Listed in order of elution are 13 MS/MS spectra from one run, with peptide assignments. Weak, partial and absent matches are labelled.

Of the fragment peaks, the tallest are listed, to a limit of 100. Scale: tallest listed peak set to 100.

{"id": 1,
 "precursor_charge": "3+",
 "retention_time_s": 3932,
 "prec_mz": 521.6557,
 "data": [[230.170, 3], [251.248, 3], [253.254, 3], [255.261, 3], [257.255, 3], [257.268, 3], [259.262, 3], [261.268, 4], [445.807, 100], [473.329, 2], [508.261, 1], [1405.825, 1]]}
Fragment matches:
230.170	cleaved tag
473.329	y2
508.261	b2
Proposed sequence: (tmt)-YDQPK(tmt)PK(tmt) [fairly high]

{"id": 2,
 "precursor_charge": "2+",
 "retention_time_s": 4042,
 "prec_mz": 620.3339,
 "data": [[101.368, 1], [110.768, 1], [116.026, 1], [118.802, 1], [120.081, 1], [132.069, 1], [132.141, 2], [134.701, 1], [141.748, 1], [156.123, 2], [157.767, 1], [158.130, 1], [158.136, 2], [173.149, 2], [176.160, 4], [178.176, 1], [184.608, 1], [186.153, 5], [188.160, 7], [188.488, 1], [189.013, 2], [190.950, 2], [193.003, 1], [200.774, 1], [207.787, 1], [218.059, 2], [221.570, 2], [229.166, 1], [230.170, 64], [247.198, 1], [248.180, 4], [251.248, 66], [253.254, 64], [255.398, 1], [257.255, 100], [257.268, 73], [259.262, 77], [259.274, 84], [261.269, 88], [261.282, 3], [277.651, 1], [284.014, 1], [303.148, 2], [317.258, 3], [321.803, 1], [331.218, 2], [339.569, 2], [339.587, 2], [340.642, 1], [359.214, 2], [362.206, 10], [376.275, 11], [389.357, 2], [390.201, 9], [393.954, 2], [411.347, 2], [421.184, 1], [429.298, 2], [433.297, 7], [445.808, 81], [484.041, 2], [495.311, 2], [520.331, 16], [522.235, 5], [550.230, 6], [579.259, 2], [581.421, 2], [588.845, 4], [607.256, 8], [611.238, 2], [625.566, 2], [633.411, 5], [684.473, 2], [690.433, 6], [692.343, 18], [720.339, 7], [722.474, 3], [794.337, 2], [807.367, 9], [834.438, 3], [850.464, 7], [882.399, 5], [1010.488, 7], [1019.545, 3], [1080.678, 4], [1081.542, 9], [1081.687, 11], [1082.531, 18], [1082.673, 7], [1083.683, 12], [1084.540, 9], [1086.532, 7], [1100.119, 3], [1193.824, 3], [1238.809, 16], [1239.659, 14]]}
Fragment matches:
230.170	cleaved tag
362.206	a1
376.275	y1
390.201	b1
433.297	y2
520.331	y3
522.235	a2
550.230	b2
579.259	a3
607.256	b3
633.411	y4
690.433	y5
692.343	a4
720.339	b4
807.367	b5
850.464	y6
1239.659	precursor
Proposed sequence: (tmt)-C(cam)C(cam)GISGK(tmt) [fairly high]

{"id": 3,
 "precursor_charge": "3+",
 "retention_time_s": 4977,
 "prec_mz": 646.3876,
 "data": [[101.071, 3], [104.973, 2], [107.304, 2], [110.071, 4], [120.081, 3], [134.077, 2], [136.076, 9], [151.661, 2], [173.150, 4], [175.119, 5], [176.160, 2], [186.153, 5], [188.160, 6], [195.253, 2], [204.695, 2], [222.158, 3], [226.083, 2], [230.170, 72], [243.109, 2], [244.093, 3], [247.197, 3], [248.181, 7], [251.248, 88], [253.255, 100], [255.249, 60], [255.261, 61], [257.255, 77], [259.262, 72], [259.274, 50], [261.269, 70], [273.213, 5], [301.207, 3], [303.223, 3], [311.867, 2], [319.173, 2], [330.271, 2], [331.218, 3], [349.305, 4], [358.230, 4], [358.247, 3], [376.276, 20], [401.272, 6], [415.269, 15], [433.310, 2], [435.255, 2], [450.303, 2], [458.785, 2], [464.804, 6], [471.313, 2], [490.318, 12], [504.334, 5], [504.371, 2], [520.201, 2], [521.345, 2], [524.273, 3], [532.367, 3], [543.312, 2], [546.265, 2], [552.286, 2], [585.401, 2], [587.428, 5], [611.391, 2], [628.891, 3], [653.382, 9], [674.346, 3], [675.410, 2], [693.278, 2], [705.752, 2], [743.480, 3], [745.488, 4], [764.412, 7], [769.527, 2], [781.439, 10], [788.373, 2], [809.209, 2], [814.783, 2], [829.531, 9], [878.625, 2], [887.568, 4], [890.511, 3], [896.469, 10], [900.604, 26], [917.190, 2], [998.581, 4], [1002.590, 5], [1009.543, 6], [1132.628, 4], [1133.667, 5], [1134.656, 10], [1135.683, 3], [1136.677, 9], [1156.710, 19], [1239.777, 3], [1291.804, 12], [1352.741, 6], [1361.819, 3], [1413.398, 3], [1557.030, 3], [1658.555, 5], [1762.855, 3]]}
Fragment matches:
101.071	imm Q
136.076	imm Y
230.170	cleaved tag
358.247	b2++
376.276	y1
415.269	b3++
464.804	b4++
490.318	y2
521.345	b5++
587.428	b1
653.382	y3
764.412	y4-NH3
781.439	y4
829.531	b3
896.469	y5
1009.543	y6
1156.710	b6
Proposed sequence: (tmt)-K(tmt)QNVIDQYNK(tmt) [fairly high]

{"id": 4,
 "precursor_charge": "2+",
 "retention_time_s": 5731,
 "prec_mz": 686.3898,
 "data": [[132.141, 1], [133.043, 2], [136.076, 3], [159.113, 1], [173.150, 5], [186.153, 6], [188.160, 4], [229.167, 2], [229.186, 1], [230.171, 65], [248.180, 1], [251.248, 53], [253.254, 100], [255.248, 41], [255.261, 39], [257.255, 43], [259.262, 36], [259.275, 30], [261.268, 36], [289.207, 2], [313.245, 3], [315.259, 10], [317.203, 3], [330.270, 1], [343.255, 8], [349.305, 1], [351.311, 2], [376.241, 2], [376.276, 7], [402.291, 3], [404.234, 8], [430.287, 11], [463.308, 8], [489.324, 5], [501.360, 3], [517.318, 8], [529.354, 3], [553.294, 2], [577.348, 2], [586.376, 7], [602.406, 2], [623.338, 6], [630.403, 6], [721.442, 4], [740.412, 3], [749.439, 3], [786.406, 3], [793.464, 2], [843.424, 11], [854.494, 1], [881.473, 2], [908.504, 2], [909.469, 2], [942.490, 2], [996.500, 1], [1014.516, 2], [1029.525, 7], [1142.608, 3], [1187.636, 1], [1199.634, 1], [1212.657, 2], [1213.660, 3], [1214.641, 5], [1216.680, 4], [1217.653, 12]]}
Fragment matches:
133.043	imm C(cam)
136.076	imm Y
230.171	cleaved tag
315.259	a1
343.255	b1
376.276	y1
402.291	a2
430.287	b2
463.308	y2
501.360	a3
529.354	b3
586.376	b4
623.338	y3
721.442	a5
749.439	b5
786.406	y4
843.424	y5
881.473	a6
909.469	b6
942.490	y6
996.500	b7
1029.525	y7
Proposed sequence: (tmt)-LSVGYC(cam)SK(tmt) [high]

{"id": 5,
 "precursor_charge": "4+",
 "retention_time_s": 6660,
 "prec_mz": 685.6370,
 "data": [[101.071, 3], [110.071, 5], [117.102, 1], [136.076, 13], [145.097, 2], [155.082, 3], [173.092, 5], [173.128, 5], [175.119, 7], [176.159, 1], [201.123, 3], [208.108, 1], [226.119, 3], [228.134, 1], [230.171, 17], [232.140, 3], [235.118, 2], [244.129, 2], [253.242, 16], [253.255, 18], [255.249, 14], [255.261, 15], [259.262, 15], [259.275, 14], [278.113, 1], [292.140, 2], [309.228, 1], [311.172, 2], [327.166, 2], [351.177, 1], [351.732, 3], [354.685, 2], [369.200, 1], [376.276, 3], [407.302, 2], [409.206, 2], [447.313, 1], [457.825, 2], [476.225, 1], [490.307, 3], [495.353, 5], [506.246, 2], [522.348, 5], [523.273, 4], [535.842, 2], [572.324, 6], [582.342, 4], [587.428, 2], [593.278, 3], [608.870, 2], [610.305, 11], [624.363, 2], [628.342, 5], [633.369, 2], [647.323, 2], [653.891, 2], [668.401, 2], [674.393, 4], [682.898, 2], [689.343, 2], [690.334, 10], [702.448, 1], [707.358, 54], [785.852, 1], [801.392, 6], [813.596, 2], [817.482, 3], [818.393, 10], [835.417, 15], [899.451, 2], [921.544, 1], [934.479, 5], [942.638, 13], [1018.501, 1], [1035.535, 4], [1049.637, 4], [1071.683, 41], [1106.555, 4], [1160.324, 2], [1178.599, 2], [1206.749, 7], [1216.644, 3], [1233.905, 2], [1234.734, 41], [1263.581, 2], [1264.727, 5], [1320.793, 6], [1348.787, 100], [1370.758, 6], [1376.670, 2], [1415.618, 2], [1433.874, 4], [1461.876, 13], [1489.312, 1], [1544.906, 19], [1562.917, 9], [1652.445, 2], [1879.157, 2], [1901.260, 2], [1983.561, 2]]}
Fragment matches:
101.071	imm Q
110.071	imm H
136.076	imm Y
145.097	int TA-CO
155.082	int GP
173.092	int TA
173.128	int TV-CO
175.119	y1
201.123	int TV
226.119	int QP
228.134	int NI
230.171	cleaved tag
232.140	y2
235.118	int PH
244.129	int TAA
278.113	int YN
292.140	int GPH
369.200	y3
407.302	b3++
409.206	y8-H2O++
476.225	int PSGPH
506.246	y5-NH3
523.273	y5
587.428	b1
593.278	y6-NH3
608.870	b6-H2O++
610.305	y6
689.343	y7-H2O
690.334	y7-NH3
707.358	y7
813.596	b3
817.482	b10++
818.393	y8-NH3
835.417	y8
899.451	y17++
934.479	y9
942.638	b4
1018.501	y10-NH3
1035.535	y10
1071.683	b5
1206.749	a6
1234.734	b6
1320.793	a7
1348.787	b7
1433.874	a8
1461.876	b8
1544.906	b9-H2O
1562.917	b9
Proposed sequence: (tmt)-K(tmt)LLEEYNITAATVQPSGPHGR [high]

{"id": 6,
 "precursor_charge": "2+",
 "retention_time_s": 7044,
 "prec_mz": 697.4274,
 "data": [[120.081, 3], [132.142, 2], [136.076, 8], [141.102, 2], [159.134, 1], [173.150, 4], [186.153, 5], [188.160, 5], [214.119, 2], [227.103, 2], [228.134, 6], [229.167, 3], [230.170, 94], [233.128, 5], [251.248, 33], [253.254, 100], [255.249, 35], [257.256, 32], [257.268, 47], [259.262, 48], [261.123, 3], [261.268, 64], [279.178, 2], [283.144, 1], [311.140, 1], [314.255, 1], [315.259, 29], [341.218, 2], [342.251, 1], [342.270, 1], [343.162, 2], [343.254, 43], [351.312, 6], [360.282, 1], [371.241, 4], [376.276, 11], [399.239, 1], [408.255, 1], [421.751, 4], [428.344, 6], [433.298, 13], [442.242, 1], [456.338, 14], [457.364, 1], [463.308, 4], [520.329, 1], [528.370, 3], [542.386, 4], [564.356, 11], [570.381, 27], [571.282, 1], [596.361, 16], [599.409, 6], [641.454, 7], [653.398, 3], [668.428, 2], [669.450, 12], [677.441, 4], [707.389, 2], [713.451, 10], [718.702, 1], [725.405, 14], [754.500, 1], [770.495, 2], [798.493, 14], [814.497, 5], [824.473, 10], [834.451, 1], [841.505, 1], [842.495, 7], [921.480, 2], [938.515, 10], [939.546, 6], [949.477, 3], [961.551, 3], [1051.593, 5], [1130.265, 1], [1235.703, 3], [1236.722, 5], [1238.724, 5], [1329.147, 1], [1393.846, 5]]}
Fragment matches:
136.076	imm Y
230.170	cleaved tag
315.259	a1
343.162	int NVE
343.254	b1
376.276	y1
428.344	a2
433.298	y2
456.338	b2
542.386	a3
570.381	b3
596.361	y3
641.454	a4
669.450	b4
707.389	y4-H2O
725.405	y4
770.495	a5
798.493	b5
824.473	y5
921.480	y6-NH3
938.515	y6
961.551	b6
1051.593	y7
1393.846	precursor
Proposed sequence: (tmt)-LINVEYGK(tmt) [high]

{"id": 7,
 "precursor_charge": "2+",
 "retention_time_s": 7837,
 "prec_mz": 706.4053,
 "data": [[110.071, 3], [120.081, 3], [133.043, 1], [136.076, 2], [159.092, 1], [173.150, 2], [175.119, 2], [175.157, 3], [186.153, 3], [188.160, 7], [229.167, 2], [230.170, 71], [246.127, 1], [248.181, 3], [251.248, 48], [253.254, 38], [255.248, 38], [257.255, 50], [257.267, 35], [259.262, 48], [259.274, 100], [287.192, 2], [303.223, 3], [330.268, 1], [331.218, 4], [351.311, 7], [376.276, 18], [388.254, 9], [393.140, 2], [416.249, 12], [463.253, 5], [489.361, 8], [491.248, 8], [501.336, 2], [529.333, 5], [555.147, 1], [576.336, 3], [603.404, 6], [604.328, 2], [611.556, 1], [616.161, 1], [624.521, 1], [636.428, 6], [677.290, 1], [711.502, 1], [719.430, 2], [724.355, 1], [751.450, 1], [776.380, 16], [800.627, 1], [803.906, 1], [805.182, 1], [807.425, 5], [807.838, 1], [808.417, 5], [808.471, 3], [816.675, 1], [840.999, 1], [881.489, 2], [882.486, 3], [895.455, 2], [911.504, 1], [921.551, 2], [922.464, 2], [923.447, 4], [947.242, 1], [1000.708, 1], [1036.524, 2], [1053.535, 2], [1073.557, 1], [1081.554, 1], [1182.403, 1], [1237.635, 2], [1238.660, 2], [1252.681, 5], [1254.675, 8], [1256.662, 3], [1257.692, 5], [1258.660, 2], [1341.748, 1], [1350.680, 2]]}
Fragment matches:
120.081	imm F
133.043	imm C(cam)
230.170	cleaved tag
303.223	a1
331.218	b1
376.276	y1
463.253	a2
489.361	y2
491.248	b2
576.336	a3
604.328	b3
636.428	y3
751.450	y4
776.380	b5
808.471	y5
895.455	a6
921.551	y6
923.447	b6
1036.524	b7
Proposed sequence: (tmt)-TC(cam)IGDFLK(tmt) [fairly high]

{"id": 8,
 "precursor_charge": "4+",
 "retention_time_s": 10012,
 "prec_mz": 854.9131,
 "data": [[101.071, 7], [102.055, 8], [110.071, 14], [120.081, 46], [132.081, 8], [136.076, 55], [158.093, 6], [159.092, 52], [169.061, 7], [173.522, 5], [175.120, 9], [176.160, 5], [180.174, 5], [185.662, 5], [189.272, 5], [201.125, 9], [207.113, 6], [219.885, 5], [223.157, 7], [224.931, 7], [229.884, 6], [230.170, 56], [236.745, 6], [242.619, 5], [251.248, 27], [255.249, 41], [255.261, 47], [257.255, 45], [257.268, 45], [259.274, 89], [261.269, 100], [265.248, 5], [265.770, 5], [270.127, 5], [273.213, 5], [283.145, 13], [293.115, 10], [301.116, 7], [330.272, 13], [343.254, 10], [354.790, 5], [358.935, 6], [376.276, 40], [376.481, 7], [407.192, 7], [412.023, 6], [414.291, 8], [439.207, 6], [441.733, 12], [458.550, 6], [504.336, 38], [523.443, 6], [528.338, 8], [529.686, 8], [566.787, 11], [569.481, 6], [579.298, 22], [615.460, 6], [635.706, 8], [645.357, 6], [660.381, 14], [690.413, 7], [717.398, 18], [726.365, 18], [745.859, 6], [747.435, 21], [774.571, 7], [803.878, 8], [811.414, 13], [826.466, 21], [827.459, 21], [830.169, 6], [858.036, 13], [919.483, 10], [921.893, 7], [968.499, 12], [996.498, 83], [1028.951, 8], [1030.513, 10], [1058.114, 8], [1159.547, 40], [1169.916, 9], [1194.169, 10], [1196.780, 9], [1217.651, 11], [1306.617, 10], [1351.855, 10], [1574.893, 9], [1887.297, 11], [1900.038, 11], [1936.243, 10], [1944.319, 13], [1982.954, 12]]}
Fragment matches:
101.071	imm Q
102.055	imm E
110.071	imm H
120.081	imm F
136.076	imm Y
159.092	imm W
230.170	cleaved tag
301.116	int DAN
343.254	b1
376.276	y1
441.733	b6++
504.336	y2
690.413	y3
747.435	y4
811.414	b5
919.483	y6
968.499	a7
996.498	b7
1030.513	y7-NH3
1306.617	b9
Proposed sequence: (tmt)-IHSEDANYFYELWTAQGDQGDGWQK(tmt) [fairly high]

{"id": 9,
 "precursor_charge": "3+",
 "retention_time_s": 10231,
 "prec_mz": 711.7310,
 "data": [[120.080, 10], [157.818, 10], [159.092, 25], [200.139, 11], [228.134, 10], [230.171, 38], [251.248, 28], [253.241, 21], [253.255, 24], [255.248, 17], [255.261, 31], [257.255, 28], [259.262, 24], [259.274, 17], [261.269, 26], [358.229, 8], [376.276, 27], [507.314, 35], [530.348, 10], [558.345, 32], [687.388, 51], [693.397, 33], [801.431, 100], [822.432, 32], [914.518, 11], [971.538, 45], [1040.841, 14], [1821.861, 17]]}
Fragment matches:
159.092	imm W
200.139	int NI-CO
228.134	int NI
230.171	cleaved tag
358.229	b1
376.276	y1
507.314	y2
530.348	a3
558.345	b3
687.388	b4
693.397	y3
801.431	b5
822.432	y4
914.518	b6
971.538	b7
Proposed sequence: (tmt)-QSLENIGLNIEWMK(tmt) [high]

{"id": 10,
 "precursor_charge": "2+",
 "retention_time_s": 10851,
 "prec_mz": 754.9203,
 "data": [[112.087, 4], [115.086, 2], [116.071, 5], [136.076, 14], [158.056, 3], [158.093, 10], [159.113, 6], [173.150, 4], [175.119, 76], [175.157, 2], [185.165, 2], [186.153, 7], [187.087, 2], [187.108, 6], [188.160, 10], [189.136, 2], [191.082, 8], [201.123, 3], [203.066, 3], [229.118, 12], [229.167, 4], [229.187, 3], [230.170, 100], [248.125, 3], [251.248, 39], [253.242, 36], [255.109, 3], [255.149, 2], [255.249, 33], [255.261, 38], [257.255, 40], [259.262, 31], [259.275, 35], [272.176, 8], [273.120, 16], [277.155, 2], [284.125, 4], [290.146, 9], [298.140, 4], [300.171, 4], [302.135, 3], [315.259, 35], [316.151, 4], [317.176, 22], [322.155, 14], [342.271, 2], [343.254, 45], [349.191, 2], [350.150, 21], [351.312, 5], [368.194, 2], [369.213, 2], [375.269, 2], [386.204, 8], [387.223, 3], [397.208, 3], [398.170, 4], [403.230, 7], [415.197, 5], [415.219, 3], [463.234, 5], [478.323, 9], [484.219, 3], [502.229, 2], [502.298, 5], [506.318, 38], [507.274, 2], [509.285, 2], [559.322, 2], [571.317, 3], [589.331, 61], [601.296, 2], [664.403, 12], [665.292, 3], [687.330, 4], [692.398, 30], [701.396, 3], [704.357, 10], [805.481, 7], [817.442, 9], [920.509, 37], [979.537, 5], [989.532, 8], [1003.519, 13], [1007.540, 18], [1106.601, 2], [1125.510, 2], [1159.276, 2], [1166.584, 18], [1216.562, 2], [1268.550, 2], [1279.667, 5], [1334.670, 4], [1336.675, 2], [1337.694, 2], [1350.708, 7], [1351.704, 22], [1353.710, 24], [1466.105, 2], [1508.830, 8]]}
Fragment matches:
112.087	imm R-NH3
136.076	imm Y
158.093	y1-NH3
159.113	int SV-CO
175.119	y1
187.108	int SV
201.123	int LD-CO
203.066	int DS
229.118	int LD
230.170	cleaved tag
272.176	int WL-CO
273.120	y2-NH3
284.125	int DSV-H2O
290.146	y2
298.140	int LDS-H2O
300.171	int WL
302.135	int DSV
315.259	a1
316.151	int LDS
322.155	int YW-CO
343.254	b1
350.150	int YW
386.204	y3-NH3
403.230	y3
415.197	int WLD
415.219	int LDSV
463.234	int YWL
478.323	a2
502.229	int WLDS
502.298	y4
506.318	b2
571.317	y5-H2O
589.331	y5
664.403	a3
687.330	y6-NH3
692.398	b3
704.357	y6
805.481	b4
817.442	y7
920.509	b5
989.532	b6-H2O
1003.519	y8
1007.540	b6
1106.601	b7
1166.584	y9
1508.830	precursor
Proposed sequence: (tmt)-LYWLDSVLDR [high]

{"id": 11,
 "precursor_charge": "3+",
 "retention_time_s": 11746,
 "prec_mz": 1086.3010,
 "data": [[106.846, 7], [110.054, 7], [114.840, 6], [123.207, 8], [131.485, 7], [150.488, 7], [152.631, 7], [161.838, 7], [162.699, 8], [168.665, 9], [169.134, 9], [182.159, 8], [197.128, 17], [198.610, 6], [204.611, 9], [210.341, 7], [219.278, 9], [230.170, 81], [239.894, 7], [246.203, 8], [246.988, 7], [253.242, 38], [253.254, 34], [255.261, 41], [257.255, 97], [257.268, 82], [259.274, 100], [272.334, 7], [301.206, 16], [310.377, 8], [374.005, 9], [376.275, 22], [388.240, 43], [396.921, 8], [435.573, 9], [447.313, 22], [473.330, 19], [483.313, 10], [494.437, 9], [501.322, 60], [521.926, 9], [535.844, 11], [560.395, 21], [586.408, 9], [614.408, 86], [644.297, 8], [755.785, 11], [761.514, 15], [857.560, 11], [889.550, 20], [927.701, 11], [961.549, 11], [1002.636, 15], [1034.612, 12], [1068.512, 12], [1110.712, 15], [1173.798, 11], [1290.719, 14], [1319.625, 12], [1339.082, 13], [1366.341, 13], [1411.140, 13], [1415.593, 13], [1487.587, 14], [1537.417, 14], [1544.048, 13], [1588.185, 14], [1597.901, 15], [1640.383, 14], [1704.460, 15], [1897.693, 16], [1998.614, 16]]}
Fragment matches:
230.170	cleaved tag
301.206	b1
376.275	y1
388.240	b2
447.313	y2
473.330	a3
483.313	b3-H2O
501.322	b3
560.395	y3
586.408	a4
614.408	b4
889.550	y6
1002.636	y7
Proposed sequence: (tmt)-ASLLPVVSQDDK(tmt)TAEIEIESILAK(tmt) [fairly high]

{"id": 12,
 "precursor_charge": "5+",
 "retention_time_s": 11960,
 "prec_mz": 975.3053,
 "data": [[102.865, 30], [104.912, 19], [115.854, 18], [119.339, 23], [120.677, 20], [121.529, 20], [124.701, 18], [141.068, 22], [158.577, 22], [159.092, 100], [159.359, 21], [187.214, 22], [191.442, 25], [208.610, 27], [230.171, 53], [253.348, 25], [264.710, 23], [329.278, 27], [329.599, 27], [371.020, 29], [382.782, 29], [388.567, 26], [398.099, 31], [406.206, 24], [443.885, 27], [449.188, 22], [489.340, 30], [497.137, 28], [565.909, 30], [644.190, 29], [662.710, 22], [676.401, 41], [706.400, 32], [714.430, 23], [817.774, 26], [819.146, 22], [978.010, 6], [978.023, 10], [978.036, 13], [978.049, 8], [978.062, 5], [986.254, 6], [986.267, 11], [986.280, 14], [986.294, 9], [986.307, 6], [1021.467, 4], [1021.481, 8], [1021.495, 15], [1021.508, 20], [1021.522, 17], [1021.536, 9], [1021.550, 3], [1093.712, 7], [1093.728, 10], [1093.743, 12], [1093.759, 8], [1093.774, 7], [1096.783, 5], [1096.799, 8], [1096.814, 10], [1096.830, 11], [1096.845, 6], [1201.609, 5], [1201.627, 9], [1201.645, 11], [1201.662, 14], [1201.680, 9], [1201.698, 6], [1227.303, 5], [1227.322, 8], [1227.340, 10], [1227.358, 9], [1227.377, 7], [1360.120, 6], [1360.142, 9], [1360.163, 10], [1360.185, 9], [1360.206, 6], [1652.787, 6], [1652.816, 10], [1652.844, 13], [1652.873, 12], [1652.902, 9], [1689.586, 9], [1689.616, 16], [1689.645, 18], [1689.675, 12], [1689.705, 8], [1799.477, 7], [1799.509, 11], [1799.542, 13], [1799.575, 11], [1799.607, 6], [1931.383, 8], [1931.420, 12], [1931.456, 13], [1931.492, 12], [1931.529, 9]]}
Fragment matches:
159.092	imm W
230.171	cleaved tag
676.401	y3
706.400	b10++
978.036	b15++
1021.508	y6
1201.662	b8
Proposed sequence: (tmt)-GNAGK(tmt)GEEPLPEGLFWLLC(cam)TGQVPSQEQADAISEEWNK(tmt) [low]

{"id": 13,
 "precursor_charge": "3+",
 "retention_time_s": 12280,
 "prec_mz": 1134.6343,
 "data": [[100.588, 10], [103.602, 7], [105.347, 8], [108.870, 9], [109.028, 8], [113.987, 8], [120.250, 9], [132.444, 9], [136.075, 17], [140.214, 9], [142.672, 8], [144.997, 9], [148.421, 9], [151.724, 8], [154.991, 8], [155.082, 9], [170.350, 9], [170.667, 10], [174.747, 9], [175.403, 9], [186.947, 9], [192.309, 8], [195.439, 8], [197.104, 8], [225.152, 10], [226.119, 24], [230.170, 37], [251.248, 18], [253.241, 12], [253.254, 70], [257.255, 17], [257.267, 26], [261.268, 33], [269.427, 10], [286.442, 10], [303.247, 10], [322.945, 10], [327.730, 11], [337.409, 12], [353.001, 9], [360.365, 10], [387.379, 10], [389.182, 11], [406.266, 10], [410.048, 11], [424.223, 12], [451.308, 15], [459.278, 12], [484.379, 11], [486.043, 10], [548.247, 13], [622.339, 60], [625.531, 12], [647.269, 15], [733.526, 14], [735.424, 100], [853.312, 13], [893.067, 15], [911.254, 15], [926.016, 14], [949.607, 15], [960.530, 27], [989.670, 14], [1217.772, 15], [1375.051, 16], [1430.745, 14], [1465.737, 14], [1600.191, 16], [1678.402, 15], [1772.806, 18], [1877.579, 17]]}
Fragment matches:
136.075	imm Y
226.119	int PGA
230.170	cleaved tag
389.182	int PGAY
459.278	b3
622.339	b4
647.269	int PGAYEE
733.526	y2
735.424	b5
949.607	y4
960.530	b8
Proposed sequence: (tmt)-TGAYLPGAYEEVVDVVNAYVLTDK(tmt)K(tmt) [fairly high]

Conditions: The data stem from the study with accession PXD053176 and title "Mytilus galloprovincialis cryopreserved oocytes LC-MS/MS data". The sample under study is from Mytilus galloprovincialis. Enzyme used for proteolysis: trypsin. Which instrument? LTQ Orbitrap Elite.